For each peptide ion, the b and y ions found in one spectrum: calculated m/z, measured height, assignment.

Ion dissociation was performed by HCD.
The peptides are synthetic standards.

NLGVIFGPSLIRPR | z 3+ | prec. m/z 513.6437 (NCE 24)
<pre>
228.134: 0.15 b2,
285.156: 0.09 b3,
384.224: 0.06 b4,
448.277: 0.08 y8++,
497.308: 0.01 b5,
521.811: 0.21 y9++,
578.353: 0.44 y10++,
627.888: 0.12 y11++,
656.398: 1.00 y12++,
712.940: 0.01 y13++
</pre>

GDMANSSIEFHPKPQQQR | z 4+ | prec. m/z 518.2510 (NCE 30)
<pre>
173.056: 0.19 b2,
175.119: 0.07 y1,
304.096: 0.38 b3,
328.677: 0.11 y5++,
340.190: 0.03 y8+++,
375.133: 0.08 b4,
389.212: 0.06 y9+++,
431.236: 0.07 y3,
432.227: 0.04 y10+++,
441.251: 0.55 y7++,
469.921: 0.15 y11+++,
498.932: 0.13 y12+++,
509.781: 0.38 y8++,
527.943: 0.31 y13+++,
565.957: 0.18 y14+++,
583.315: 0.48 y9++,
589.636: 0.09 y15+++,
633.316: 0.03 y16+++,
647.836: 0.92 y10++,
656.347: 0.46 y5,
704.378: 0.82 y11++,
747.894: 1.00 y12++,
784.442: 0.03 y6,
791.410: 0.93 y13++,
848.432: 0.29 y14++,
881.495: 0.64 y7,
883.950: 0.12 y15++,
1018.554: 0.05 y8
</pre>

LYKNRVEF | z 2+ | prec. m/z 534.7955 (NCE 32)
<pre>
166.086: 0.11 y1,
277.155: 0.05 b2,
338.200: 0.04 b5++,
396.722: 0.26 y6++,
452.256: 0.07 b7++,
478.253: 0.29 y7++,
550.298: 0.05 y4,
664.341: 0.44 y5,
792.436: 1.00 y6,
903.505: 0.06 b7,
955.500: 0.33 y7
</pre>